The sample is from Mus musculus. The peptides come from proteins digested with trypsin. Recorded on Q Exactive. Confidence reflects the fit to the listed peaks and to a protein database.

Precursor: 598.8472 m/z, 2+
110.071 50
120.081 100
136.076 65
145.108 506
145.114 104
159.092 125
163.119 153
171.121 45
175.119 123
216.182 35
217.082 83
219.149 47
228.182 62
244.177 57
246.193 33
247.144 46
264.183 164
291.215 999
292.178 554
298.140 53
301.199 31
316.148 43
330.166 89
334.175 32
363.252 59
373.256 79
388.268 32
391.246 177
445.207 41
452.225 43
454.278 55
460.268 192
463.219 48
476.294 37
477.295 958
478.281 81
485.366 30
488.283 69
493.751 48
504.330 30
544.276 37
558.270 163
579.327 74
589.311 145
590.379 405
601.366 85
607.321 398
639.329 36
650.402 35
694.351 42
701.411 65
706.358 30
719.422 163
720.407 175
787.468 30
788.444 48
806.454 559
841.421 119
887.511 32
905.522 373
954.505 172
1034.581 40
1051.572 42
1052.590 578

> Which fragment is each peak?
291.22 is y1 +K(+144.10) | 477.30 is y2 +W | 590.38 is y3 +L | 719.42 is y4 +E | 806.45 is y5 +S | 905.52 is y6 +V | 292.18 is b1 +(+144.10)-F | 391.25 is b2 +V | 478.28 is b3 +S | 607.32 is b4 +E | 720.41 is b5 +L | 701.41 is y4-H2O | 788.44 is y5-H2O | 887.51 is y6-H2O | 460.27 is b3-H2O | 589.31 is b4-H2O | 264.18 is a1 | 363.25 is a2 | 579.33 is a4 | 217.08 is int. SE | 298.14 is int. VSE-H2O | 316.15 is int. VSE | 330.17 is int. SEL | 120.08 is imm. F | 159.09 is imm. W | 145.11 is tag ion

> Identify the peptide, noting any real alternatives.
(+144.10)-FVSELWK(+144.10)
Probability correct: 0.99

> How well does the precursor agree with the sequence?
Using the theoretical m/z of 598.8495, one obtains an error of -3.9 ppm.

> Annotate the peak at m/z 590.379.
The peak at m/z 590.379 is the ion y3, which here means the last 3 residues (LWK), charge 1+.

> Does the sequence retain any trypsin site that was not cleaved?
No missed sites.

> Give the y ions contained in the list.
y1, y2, y3, y4, y5 and y6.